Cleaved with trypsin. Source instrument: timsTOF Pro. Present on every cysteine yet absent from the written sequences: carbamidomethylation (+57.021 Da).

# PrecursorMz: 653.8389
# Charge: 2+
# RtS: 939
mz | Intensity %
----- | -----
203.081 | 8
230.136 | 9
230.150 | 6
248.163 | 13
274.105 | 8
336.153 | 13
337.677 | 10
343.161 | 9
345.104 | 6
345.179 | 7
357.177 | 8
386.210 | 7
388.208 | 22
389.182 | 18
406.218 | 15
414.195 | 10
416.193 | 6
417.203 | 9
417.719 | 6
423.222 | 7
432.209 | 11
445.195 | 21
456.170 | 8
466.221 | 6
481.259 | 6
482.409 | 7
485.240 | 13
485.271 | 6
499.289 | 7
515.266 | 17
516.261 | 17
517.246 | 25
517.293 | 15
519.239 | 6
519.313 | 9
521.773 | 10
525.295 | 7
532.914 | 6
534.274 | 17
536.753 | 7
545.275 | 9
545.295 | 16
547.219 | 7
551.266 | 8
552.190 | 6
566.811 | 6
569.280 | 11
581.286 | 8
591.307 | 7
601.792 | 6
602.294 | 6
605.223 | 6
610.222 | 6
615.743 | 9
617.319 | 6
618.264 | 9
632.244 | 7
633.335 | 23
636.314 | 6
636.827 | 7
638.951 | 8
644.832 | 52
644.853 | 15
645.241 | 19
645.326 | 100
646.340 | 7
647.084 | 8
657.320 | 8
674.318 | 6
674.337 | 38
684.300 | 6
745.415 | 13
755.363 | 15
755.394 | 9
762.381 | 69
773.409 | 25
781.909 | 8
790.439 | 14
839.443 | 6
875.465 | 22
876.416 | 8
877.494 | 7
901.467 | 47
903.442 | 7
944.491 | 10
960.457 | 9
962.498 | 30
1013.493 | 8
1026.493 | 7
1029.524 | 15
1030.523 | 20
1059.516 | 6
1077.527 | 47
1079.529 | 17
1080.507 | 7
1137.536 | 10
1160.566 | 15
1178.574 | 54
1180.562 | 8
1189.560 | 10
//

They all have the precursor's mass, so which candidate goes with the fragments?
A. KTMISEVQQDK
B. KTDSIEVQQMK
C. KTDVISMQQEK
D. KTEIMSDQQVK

Option: B; peptide: KTDSIEVQQMK. The counts of b and y ions that match are 6 for A, 19 for B, 8 for C and 5 for D.

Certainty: 0.99
Assignments: 230.150 -> b2 | 337.677 -> b6++ | 345.179 -> b3 | 357.177 -> internal EVQ | 389.182 -> y3-NH3 | 406.218 -> y3 | 414.195 -> b4-H2O | 432.209 -> b4 | 445.195 -> internal DSIE | 485.240 -> internal EVQQ | 515.266 -> b9++ | 516.261 -> y4-H2O | 517.246 -> y4-NH3 | 534.274 -> y4 | 545.295 -> b5 | 581.286 -> y10-NH3++ | 633.335 -> y5 | 644.832 -> precursor-H2O++ | 645.326 -> precursor-NH3++ | 646.340 -> a6 | 657.320 -> b6-NH3 | 674.337 -> b6 | 745.415 -> a7 | 755.394 -> b7-H2O | 762.381 -> y6 | 773.409 -> b7 | 875.465 -> y7 | 901.467 -> b8 | 944.491 -> y8-H2O | 962.498 -> y8 | 1029.524 -> b9 | 1059.516 -> y9-H2O | 1077.527 -> y9 | 1160.566 -> b10 | 1178.574 -> y10